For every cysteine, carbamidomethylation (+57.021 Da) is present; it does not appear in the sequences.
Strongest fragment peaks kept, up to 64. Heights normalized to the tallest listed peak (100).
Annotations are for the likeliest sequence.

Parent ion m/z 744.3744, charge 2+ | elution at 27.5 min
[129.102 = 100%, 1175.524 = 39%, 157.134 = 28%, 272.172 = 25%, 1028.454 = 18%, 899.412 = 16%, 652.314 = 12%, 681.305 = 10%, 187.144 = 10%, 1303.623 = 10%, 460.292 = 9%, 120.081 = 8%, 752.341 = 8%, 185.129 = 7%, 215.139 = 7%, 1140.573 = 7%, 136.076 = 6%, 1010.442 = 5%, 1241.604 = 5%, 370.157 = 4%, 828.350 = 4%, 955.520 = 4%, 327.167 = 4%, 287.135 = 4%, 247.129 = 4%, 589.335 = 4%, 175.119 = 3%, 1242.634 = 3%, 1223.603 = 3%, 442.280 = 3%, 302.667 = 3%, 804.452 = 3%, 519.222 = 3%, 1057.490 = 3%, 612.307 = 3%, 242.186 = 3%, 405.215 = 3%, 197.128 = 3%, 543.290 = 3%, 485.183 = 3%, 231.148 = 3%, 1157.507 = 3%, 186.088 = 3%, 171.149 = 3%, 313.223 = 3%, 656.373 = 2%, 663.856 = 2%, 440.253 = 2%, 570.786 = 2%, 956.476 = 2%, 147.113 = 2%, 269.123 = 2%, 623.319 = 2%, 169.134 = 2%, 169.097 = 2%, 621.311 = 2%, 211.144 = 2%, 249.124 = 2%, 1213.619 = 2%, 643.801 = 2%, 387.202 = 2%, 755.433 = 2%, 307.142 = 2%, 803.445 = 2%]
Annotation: imm(F) = 120.081, a2+ = 157.134, int. AP = 169.097, int. PV-CO = 169.134, b2+ = 185.129, int. TI-CO = 187.144, int. PV = 197.128, int. TI = 215.139, int. IK = 242.186, y2+ = 247.129, b3+ = 313.223, int. KFE-H2O = 387.202, int. KFE = 405.215, b4-H2O+ = 442.280, b4+ = 460.292, y4+ = 485.183, b10++ = 570.786, b5+ = 589.335, b11-H2O++ = 612.307, b11++ = 621.311, y11-NH3++ = 643.801, y11++ = 652.314, y6+ = 681.305, y7+ = 752.341, y8+ = 899.412, y9-H2O+ = 1010.442, y9+ = 1028.454, b10+ = 1140.573, y10-H2O+ = 1157.507, y10+ = 1175.524, b11-H2O+ = 1223.603, y11+ = 1303.623
Possible identities:
* AIKFEFAPVDTID + a sodium ion in place of a proton (+21.982 Da) (site open) (confidence 0.90)

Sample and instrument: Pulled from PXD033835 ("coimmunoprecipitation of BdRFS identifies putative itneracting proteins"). In terms of species, the sample is from Brachypodium distachyon. The study looks for proteins that interact with the Brachypodium distachyon Regulator of Stress and Flowering protein (BdRFS) in healthy leaf tissue. An N-terminally His-SUMO-tagged BdRFS, truncated by its first 45 residues to make it soluble, was used as bait for co-immunoprecipitation, and the eluted proteins were identified by LC-MS/MS. Recorded for this sample: material: leaf; health: healthy; extract: co-immunoprecipitation eluate, in-gel trypsin digest. Proteolysis was carried out with trypsin. Which instrument and fragmentation? Q Exactive HF and HCD.